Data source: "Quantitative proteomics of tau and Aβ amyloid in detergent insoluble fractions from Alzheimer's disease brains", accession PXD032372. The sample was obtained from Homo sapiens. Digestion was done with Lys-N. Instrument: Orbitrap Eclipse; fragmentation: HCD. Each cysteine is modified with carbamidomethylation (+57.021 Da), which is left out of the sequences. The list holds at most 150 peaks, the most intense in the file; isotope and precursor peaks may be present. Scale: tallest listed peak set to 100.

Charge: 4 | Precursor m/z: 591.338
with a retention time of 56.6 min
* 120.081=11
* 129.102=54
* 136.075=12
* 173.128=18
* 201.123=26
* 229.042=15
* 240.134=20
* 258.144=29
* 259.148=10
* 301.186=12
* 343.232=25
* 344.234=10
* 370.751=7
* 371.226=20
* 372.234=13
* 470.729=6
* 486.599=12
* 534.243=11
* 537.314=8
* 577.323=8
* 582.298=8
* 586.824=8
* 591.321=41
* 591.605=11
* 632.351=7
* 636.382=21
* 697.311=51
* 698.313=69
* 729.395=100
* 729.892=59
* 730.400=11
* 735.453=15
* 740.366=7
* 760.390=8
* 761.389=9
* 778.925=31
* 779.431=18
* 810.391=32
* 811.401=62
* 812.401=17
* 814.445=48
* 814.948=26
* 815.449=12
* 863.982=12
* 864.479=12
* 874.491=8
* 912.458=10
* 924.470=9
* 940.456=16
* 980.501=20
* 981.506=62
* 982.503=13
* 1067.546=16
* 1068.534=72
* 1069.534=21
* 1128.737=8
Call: KVRGVDRTPYLGDVAVVVHPGK (prob. 90%)
Monoisotopic mass: 2361.3281 Da
Explained intensity: 37%
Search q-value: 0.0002
Protein match: Dihydropyrimidinase-related protein 5 (DPYSL5, Q9BPU6)
Taxon: Homo sapiens
Fragment assignments: b13++ 729.40, b13++ iso1 729.89, y1-H2O+ 129.10, b15++ 814.45, b14++ 778.93, b15++ iso1 814.95, y6+ 636.38, b14++ iso1 779.43, y7+ 735.45, b16++ iso1 864.48, b16++ 863.98, b15++ iso2 815.45, y3+ 301.19, Y immonium 136.08, b13+++ 486.60, b13++ iso2 730.40, b10++ 586.82, y5+ 537.31